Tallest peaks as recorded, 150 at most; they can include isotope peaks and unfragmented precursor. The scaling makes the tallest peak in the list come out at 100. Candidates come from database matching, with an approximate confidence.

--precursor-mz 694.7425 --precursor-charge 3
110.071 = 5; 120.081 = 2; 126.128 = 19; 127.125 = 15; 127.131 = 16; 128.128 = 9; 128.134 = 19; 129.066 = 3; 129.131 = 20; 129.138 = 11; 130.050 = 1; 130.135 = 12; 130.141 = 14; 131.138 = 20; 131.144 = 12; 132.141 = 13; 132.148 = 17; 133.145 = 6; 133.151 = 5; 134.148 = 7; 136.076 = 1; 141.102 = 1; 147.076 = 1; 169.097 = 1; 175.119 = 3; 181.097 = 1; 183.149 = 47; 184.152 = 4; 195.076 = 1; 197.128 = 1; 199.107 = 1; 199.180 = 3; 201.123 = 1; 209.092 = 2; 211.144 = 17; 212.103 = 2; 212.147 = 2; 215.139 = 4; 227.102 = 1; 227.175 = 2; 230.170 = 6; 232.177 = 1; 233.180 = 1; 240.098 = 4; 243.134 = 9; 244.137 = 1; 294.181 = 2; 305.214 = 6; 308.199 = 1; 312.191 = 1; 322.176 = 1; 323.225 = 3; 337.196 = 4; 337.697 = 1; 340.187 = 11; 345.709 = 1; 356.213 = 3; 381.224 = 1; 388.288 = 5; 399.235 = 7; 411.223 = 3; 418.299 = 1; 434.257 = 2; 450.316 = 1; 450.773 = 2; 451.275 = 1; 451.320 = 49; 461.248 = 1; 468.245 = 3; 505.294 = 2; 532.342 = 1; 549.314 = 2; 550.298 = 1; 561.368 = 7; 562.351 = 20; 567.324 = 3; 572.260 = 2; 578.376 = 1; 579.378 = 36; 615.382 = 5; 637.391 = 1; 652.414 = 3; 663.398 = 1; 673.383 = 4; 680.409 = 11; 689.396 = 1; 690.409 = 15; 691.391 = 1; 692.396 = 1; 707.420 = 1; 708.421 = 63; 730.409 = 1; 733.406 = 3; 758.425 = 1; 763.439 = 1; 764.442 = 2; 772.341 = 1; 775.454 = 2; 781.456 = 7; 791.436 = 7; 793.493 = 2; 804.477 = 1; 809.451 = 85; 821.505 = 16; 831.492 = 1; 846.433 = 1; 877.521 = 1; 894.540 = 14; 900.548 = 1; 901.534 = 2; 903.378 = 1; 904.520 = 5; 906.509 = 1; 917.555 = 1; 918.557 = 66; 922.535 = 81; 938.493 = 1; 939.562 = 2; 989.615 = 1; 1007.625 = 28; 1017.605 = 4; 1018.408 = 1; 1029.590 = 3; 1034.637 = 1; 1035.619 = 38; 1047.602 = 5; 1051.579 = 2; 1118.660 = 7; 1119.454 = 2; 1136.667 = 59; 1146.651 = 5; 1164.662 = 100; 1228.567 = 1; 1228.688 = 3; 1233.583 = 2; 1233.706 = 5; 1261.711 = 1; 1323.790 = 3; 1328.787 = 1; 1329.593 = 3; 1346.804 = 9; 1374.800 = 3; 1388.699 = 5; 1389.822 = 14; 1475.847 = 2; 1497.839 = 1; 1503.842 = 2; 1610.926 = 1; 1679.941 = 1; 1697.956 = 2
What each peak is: 126.128 is reporter; 127.125 is reporter; 127.131 is reporter; 128.128 is reporter; 128.134 is reporter; 129.131 is reporter; 129.138 is reporter; 130.135 is reporter; 130.141 is reporter; 131.138 is reporter; 131.144 is reporter; 132.141 is reporter; 132.148 is reporter; 133.145 is reporter; 133.151 is reporter; 134.148 is reporter; 141.102 is internal-PA-CO; 169.097 is internal-PA; 183.149 is internal-PI-CO; 184.152 is internal-PI-CO+i; 199.107 is internal-EP-CO; 199.180 is internal-LL-CO; 209.092 is internal-EP-H2O; 211.144 is internal-PI; 212.147 is internal-PI+i; 215.139 is a2; 227.102 is internal-EP; 227.175 is internal-LL; 243.134 is b2; 244.137 is b2+i; 305.214 is whole tag; 322.176 is internal-LEP-H2O; 340.187 is internal-LEP; 345.709 is y3-H2O^2; 381.224 is b3-H2O; 399.235 is b3; 411.223 is internal-PALE; 450.773 is y5-H2O^2; 451.275 is y5-H2O^2+i; 451.320 is y1; 468.245 is internal-PIEQ; 549.314 is b5-H2O; 550.298 is b5-NH3; 561.368 is y2-H2O; 562.351 is y2-NH3; 567.324 is b5; 579.378 is y2; 637.391 is y8^2; 652.414 is a6; 680.409 is b6; 690.409 is y3-H2O; 691.391 is y3-NH3; 692.396 is y3-NH3+i; 708.421 is y3; 781.456 is a7; 791.436 is b7-H2O; 804.477 is y4-NH3; 809.451 is b7; 821.505 is y4; 894.540 is a8; 900.548 is y5-H2O; 901.534 is y5-NH3; 904.520 is b8-H2O; 918.557 is y5; 922.535 is b8; 1007.625 is a9; 1017.605 is b9-H2O; 1029.590 is y6-H2O; 1035.619 is b9; 1047.602 is y6; 1136.667 is a10; 1146.651 is b10-H2O; 1164.662 is b10; 1261.711 is b11; 1346.804 is a12; 1374.800 is b12; 1475.847 is a13; 1503.842 is b13
Likeliest peptide: EIRPALELLEPIEQK[TMTpro] (99%)
Modifications: a TMTpro tag on K15
Calculated monoisotopic mass: 2081.2057 Da
Share of listed intensity explained: 88%
Bonds covered: 12 of 14
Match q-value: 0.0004
Protein: Rab GDP dissociation inhibitor beta (Gdi2, P50399)
Organism: Rattus norvegicus

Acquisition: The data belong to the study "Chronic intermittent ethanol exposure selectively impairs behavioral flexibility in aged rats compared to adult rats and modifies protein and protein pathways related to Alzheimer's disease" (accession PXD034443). Organism: Rattus norvegicus. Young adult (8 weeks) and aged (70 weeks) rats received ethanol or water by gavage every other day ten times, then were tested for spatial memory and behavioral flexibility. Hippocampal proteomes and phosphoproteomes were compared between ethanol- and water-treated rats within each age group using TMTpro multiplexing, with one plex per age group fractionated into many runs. Recorded for this sample: material: hippocampus; time: young adult (8 weeks old at start); tmt mix: ethanol gavage and water gavage rats; fraction: 18. Cleavage enzyme: trypsin. Recorded on Q Exactive HF.